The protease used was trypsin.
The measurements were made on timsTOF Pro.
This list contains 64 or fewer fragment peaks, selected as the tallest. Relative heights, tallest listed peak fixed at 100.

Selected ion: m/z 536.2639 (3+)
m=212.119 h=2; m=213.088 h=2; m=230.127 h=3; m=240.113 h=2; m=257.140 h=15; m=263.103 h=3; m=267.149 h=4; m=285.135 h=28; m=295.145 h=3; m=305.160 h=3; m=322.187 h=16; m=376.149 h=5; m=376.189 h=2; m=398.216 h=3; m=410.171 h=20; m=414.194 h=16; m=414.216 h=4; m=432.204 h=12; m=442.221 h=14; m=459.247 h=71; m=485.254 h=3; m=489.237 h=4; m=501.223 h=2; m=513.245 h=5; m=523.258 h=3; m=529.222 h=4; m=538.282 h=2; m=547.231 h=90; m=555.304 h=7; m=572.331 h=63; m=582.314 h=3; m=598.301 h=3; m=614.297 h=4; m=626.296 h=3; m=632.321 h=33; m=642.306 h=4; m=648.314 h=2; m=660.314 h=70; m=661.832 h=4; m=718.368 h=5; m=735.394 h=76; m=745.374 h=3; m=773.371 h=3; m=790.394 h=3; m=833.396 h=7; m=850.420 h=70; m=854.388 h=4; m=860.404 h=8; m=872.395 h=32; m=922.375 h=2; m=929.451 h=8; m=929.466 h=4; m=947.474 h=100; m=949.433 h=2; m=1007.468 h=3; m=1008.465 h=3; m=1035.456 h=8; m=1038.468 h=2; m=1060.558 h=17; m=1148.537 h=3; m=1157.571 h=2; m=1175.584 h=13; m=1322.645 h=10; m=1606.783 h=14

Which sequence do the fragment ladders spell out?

From precursor m/z 536.2639 and charge 3+, the neutral mass comes to 1605.770 Da.

y series, read from the C-terminus, beginning at water plus a proton (19.018):
y2 322.187: +303.169 = a gap that fits F + R (order open)
y3 459.247: +137.060 = H
y4 572.331: +113.084 = L/I
y5 735.394: +163.063 = Y
y6 850.420: +115.026 = D
y7 947.474: +97.054 = P
y8 1060.558: +113.084 = L/I
y9 1175.584: +115.026 = D
y10 1322.645: +147.061 = F
Remainder from the last y ion to MH+: 284.13 = a gap that fits F + H (order open)

Here is the b series, read from the N-terminus and starting from a proton (1.007):
b2 285.135: +284.128 = a gap that fits F + H (order open)
b3 432.204: +147.069 = F
b4 547.231: +115.027 = D
b5 660.314: +113.083 = L/I
b7 872.395: +212.081 = a gap that fits D + P (order open)
b8 1035.456: +163.061 = Y
b9 1148.537: +113.081 = L/I
MH+ - H2O - last b ion: 440.23 = an unresolved gap

Reading, N- to C-terminus: [284.128 Da]FDLPDYLH[303.169 Da] (unresolved stretches are given as masses). Each L may be isoleucine.

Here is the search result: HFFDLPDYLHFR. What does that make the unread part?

284.128 = HF (calculated 284.127)
303.169 = FR (calculated 303.170)
Its calculated mass is 1605.773 Da, and the precursor gives 1605.770.

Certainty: 0.99
Peaks accounted for:
| m/z | ion |
|---|---|
| 947.474 | y7 |
| 547.231 | b4 |
| 735.394 | y5 |
| 459.247 | y3 |
| 660.314 | b5 |
| 850.420 | y6 |
| 572.331 | y4 |
| 632.321 | a5 |
| 872.395 | b7 |
| 285.135 | b2 |
| 410.171 | internal-FFD |
| 1060.558 | y8 |
| 414.194 | b3-H2O |
| 322.187 | y2 |
| 257.140 | a2 |
| 1606.783 | p |
| 442.221 | y3-NH3 |
| 1175.584 | y9 |
| 432.204 | b3 |
| 1322.645 | y10 |
| 1035.456 | b8 |
| 833.396 | y6-NH3 |
| 555.304 | y4-NH3 |
| 718.368 | y5-NH3 |
| 376.149 | internal-PDY |
| 661.832 | y10++ |
| 642.306 | b5-H2O |
| 267.149 | internal-FF-CO |
| 529.222 | b4-H2O |
| 929.466 | y7-H2O |
| 854.388 | b7-H2O |
| 489.237 | internal-LPDY |
| 414.216 | internal-YLH |
| 626.296 | internal-PDYLH |
| 398.216 | internal-LHF |
| 263.103 | internal-FD |
| 523.258 | internal-FFDL |
| 230.127 | y3++ |
| 305.160 | y2-NH3 |
| 1007.468 | a8 |
| 1008.465 | a8 isotope |
| 295.145 | internal-FF |
| 1148.537 | b9 |
| 213.088 | internal-PD |
| 376.189 | internal-FDL |
| 1157.571 | y9-H2O |